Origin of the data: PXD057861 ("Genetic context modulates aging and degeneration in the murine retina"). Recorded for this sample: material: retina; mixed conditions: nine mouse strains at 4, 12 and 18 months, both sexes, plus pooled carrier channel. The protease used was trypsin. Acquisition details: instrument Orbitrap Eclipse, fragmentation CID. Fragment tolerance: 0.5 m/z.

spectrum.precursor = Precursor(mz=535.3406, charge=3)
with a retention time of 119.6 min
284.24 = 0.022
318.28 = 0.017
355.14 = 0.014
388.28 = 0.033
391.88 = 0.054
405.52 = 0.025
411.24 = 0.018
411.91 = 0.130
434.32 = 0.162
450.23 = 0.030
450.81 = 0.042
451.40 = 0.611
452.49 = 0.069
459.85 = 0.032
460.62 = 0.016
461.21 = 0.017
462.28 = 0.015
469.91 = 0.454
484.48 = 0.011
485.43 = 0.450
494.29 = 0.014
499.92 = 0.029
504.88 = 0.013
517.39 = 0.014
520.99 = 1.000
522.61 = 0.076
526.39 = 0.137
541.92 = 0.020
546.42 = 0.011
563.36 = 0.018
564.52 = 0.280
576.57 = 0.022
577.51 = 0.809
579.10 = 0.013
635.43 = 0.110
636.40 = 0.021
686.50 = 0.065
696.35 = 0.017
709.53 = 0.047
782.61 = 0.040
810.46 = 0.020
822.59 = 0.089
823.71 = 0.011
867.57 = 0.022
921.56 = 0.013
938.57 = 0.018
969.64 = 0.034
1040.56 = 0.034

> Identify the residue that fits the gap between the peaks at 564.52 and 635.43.
Observed 70.91, residue mass 71.04, matched to alanine (A).

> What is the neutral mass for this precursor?
It comes to 1603.000 Da, via (m/z − 1.00728) × 3.

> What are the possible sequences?
[+304.2071]-YQLLFALK[+304.2071]
Est. probability: 99%

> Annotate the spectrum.
391.88 [y4^2+], 411.91 [b4^2+], 434.32 [y1-NH3], 451.40 [y1], 452.49 [y1 isotope], 485.43 [b5^2+], 520.99 [b6^2+], 564.52 [y2], 577.51 [b7^2+], 635.43 [y3], 636.40 [y3 isotope], 709.53 [b3], 782.61 [y4], 822.59 [b4], 823.71 [b4 isotope], 969.64 [b5], 1040.56 [b6]

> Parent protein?
Tudor-interacting repair regulator protein (Nudt16l1, Q8VHN8), residues 171 to 178.

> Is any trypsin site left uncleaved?
It has none.

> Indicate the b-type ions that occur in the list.
b3, b4, b5, b6 and b7.